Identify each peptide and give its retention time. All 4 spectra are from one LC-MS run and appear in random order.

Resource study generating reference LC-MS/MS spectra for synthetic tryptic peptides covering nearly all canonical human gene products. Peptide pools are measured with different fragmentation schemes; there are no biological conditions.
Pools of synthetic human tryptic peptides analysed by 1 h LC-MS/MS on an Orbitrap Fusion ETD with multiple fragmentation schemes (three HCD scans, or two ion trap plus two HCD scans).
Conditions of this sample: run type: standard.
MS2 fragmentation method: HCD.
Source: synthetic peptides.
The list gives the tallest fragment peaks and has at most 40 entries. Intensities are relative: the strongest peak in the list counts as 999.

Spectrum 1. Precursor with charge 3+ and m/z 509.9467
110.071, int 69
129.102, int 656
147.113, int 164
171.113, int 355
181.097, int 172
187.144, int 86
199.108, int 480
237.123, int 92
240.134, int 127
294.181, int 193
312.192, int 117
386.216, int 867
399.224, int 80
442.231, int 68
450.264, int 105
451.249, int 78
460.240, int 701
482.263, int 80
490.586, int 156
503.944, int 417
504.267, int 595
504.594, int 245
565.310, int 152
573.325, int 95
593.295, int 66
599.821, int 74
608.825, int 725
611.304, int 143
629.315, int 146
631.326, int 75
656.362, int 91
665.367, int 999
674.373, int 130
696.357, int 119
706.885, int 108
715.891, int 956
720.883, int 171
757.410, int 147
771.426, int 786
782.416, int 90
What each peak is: 147.113 y1, 460.240 y4, 573.325 y5, 674.373 y6, 771.426 y7, 386.216 y7²⁺, 450.264 y8²⁺, 565.310 y10²⁺, 608.825 y11²⁺, 665.367 y12²⁺, 715.891 y13²⁺, 199.108 b2, 312.192 b3, 399.224 b4, 629.315 b6, 757.410 b7, 129.102 y1-H2O, 442.231 y4-H2O, 656.362 y6-H2O, 599.821 y11-H2O²⁺, 706.885 y13-H2O²⁺, 181.097 b2-H2O, 294.181 b3-H2O, 482.263 b5-H2O, 611.304 b6-H2O, 171.113 a2, 503.944 precursor-H2O³⁺, 504.267 precursor-NH3³⁺
Top hit: PTISTEKPTIPSEK
Confidence in the match: confident, 99%
Retention time: 24.7 min

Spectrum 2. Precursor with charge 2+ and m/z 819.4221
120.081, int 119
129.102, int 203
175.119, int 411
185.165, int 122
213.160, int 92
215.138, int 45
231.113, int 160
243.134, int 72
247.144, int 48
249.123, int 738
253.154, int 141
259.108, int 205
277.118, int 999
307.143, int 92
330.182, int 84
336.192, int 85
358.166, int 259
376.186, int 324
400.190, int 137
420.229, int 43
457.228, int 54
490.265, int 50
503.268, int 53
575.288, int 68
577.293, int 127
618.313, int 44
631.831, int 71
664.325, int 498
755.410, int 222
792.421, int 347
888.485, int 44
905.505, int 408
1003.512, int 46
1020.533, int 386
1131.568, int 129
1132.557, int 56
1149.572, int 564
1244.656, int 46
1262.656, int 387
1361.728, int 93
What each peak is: 175.119 y1, 490.265 y4, 577.293 y5, 664.325 y6, 792.421 y7, 905.505 y8, 1020.533 y9, 1149.572 y10, 575.288 y10²⁺, 1262.656 y11, 631.831 y11²⁺, 1361.728 y12, 277.118 b2, 376.186 b3, 618.313 b5, 888.485 y8-NH3, 1003.512 y9-NH3, 1132.557 y10-NH3, 1244.656 y11-H2O, 259.108 b2-H2O, 249.123 a2, 185.165 internal-VI-CO, 213.160 internal-VI, 215.138 internal-IE-CO, 243.134 internal-IE, 247.144 internal-FV, 457.228 internal-VIED, 120.081 immonium F
Top hit: EFVIEDLKSSSLDR
Confidence in the match: confident, 99%
Retention time: 38.9 min

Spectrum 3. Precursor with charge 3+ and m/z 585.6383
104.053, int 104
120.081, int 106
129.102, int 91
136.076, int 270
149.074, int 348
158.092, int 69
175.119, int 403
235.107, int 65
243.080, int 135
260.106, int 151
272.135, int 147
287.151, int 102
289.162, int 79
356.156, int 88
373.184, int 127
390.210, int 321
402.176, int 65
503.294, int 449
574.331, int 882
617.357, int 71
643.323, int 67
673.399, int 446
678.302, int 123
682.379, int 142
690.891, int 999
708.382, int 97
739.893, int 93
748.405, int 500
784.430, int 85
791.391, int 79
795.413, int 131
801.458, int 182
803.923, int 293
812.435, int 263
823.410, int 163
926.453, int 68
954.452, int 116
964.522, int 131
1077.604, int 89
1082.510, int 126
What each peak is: 175.119 y1, 289.162 y2, 390.210 y3, 503.294 y4, 574.331 y5, 673.399 y6, 801.458 y7, 964.522 y8, 1077.604 y9, 617.357 y10²⁺, 690.891 y11²⁺, 748.405 y12²⁺, 812.435 y13²⁺, 260.106 b2, 678.302 b5, 791.391 b6, 954.452 b7, 1082.510 b8, 158.092 y1-NH3, 272.135 y2-NH3, 373.184 y3-NH3, 784.430 y7-NH3, 682.379 y11-NH3²⁺, 739.893 y12-NH3²⁺, 803.923 y13-NH3²⁺, 243.080 b2-NH3, 926.453 a7, 104.053 immonium M, 120.081 immonium F, 136.076 immonium Y
Top hit: MQDFRLYQVALTNR
Confidence in the match: confident, 99%
Retention time: 40.2 min

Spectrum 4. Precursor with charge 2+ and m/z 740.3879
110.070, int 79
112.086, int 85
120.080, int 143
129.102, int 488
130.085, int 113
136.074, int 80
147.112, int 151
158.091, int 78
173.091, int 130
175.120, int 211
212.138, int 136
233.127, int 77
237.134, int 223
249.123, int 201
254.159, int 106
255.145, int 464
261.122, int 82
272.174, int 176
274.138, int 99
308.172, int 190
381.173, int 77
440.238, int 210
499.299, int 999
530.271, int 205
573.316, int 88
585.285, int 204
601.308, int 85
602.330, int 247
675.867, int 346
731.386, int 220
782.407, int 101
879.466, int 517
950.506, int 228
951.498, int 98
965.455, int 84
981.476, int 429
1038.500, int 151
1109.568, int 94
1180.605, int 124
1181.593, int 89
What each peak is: 175.120 y1, 272.174 y2, 499.299 y5, 782.407 y8, 879.466 y9, 440.238 y9²⁺, 950.506 y10, 602.330 y12²⁺, 675.867 y13²⁺, 530.271 b4, 601.308 b5, 981.476 b9, 1038.500 b10, 158.091 y1-NH3, 254.159 y2-H2O, 255.145 y2-NH3, 249.123 a2, 573.316 a5, 731.386 precursor-H2O²⁺, 381.173 internal-PPAD, 112.086 immonium R-NH3, 120.080 immonium F
Top hit: EFPRAPPADGVAPR
Confidence in the match: confident, 99%
Retention time: 26.9 min